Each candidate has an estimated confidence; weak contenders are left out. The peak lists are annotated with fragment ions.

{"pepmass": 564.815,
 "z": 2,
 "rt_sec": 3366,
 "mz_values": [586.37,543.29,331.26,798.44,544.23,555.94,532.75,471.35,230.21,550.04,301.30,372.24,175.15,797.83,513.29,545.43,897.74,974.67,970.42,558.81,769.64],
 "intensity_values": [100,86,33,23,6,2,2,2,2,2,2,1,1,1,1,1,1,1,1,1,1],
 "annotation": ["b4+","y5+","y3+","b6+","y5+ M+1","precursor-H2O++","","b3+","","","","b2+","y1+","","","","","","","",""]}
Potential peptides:
1. (tmt)-AAVDPDVGR	0.99
Formula: C45[13C]4H82N13[15N]O16
Theoretical neutral mass: 1127.6138 Da
Intensity explained: 94%
Bonds covered: 5 of 8
Precursor neutral mass: 1127.615 Da

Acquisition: The sample material stems from Paratrimastix pyriformis. The sample: material: cells; tmt channels: differential centrifugation subcellular fractions (LOPIT). The protein sample was treated with trypsin for digestion. Data were collected with CID fragmentation on Orbitrap Fusion. Fragment m/z values are accurate only to about 0.5.